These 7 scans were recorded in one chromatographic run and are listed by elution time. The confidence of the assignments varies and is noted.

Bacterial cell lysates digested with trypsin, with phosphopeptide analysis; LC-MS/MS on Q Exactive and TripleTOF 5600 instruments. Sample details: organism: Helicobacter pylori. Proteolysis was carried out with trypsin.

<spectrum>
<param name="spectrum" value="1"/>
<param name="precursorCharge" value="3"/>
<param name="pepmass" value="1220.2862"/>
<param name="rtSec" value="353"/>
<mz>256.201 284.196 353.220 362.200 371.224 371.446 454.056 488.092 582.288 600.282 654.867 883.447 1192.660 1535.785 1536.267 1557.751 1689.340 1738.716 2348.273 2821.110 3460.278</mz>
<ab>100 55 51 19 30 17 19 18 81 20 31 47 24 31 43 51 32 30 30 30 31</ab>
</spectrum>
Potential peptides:
  (cam)-IISMSPPSSGGTHLIQILNVMENADLSTLGYGASK (0.40)
Labelled peaks: 362.200 y4, 582.288 y6, 883.447 y9, 284.196 b2, 371.224 b3, 1535.785 b15, 353.220 b3-H2O, 256.201 a2

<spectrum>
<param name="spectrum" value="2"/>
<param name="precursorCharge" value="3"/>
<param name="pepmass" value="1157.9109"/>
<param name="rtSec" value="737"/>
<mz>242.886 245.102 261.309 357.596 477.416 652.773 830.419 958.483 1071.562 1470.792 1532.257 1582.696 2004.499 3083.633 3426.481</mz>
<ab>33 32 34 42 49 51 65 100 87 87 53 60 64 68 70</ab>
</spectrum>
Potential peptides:
  C(cam)LLKTMKLPPSN(deam)STQDTQQDLINETQQNPK (0.20)
  C(cam)LLKTMKLPPSNSTQDTQQDLINETQQNPK with an M+1 precursor (0.15)
  EGM(ox)SQSNNPSKEELDLIITNALIVDYTGIYK (0.15)
  C(cam)LLKTMKLPPSNSTQDTQ(deam)QDLINETQQNPK (0.10)
Labelled peaks, assuming the first: 958.483 y8, 1071.562 y9

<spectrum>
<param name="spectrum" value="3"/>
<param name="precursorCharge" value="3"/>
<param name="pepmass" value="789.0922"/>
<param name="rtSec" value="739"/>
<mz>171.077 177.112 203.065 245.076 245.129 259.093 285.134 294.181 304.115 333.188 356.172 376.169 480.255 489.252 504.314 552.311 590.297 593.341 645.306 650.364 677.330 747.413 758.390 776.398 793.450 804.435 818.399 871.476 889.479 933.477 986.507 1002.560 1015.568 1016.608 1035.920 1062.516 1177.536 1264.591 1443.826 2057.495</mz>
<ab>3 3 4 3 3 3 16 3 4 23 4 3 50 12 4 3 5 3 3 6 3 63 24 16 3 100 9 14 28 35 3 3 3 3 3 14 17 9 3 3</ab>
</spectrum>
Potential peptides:
  TPFLLSILLTSDEEGPGIFGTR with an M+2 precursor (0.90)
Labelled peaks: 333.188 y3, 480.255 y4, 593.341 y5, 650.364 y6, 747.413 y7, 804.435 y8, 933.477 y9, 1062.516 y10, 1177.536 y11, 1264.591 y12, 203.065 int(SD), 245.076 int(DE), 245.129 int(PF), 259.093 int(EE), 304.115 int(TSD)

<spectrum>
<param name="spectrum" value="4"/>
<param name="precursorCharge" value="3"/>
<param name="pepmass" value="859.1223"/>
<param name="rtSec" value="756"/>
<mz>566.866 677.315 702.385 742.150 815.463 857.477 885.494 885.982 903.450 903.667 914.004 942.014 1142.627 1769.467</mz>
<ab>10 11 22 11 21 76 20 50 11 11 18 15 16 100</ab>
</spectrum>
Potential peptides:
  TTPPTPPIAPTPSKEPM(ox)IKDPNTK with an M+1 precursor (0.60)
  MFGNKQLQLQINQKDSEIAELK (0.05)
The evidence is split between these peptides.
Labelled peaks, assuming the first: 702.385 y6, 815.463 y7, 885.494 y16++, 942.014 y17++, 885.982 y16++ isotope

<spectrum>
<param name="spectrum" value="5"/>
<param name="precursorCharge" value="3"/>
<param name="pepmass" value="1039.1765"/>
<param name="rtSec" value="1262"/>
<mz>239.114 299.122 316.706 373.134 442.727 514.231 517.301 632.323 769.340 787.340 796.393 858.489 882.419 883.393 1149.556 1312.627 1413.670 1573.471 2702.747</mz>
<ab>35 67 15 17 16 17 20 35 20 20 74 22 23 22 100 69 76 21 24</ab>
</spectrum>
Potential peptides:
  ISVDNEEIPIM(ox)DGSALTYC(cam)MLLDEAGIK with an M+2 precursor (0.90)
Labelled peaks: 517.301 y5, 632.323 y6, 858.489 y8, 1149.556 y10, 1312.627 y11, 1413.670 y12, 787.340 b7, 769.340 b7-H2O, 882.419 b8-H2O, 883.393 b8-NH3, 373.134 int(NEE)

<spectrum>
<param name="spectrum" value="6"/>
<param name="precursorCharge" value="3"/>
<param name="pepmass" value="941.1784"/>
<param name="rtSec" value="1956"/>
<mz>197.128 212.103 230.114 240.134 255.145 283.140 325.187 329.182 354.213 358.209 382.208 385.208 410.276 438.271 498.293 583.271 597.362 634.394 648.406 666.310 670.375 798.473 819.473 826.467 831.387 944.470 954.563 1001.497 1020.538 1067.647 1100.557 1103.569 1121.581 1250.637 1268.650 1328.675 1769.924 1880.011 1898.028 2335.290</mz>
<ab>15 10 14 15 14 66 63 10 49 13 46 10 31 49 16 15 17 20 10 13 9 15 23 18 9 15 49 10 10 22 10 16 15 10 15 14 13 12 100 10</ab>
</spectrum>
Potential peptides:
  ANPVPINIPIGAEDTFIGVIDLVQM(cam)K (0.10)
  ANPVPINIPIGAEDTFIGVID(cam)LVQMK (0.10)
  ANPVPINIPIGAE(cam)DTFIGVIDLVQMK (0.10)
  ANPVPINIPIGAED(cam)TFIGVIDLVQMK (0.05)
Positional isomers that this scan does not fully resolve.
Labelled peaks, assuming the first: 283.140 b3, 382.208 b4, 819.473 b8, 944.470 y17-H2O++, 1268.650 b13-H2O, 255.145 a3, 354.213 a4, 325.187 int(PIN), 385.208 int(GVID), 438.271 int(PINI), 583.271 int(PIGAED), 634.394 int(PVPINI), 648.406 int(PINIPI)

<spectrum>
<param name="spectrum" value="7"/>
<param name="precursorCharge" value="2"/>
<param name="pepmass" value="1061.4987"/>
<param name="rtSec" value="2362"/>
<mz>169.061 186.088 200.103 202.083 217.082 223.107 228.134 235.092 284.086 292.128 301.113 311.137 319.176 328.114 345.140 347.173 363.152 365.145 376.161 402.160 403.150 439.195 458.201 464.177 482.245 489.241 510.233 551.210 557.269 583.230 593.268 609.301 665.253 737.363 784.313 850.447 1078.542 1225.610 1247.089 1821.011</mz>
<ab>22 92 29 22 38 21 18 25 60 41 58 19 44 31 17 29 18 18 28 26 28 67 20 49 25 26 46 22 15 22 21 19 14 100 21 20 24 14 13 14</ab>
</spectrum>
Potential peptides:
  GAAFYQVINNFINSYGQDT (0.98)
Labelled peaks: 235.092 y2, 363.152 y3, 583.230 y5, 784.313 y7, 200.103 b3, 347.173 b4, 510.233 b5, 737.363 b7, 850.447 b8, 1078.542 b10, 1225.610 b11, 217.082 y2-H2O, 345.140 y3-H2O, 402.160 y4-H2O, 403.150 y4-NH3, 319.176 a4, 482.245 a5, 301.113 int(GQD), 365.145 int(NSY), 376.161 int(NNF), 439.195 int(FYQ), 464.177 int(YGQD), 489.241 int(INNF)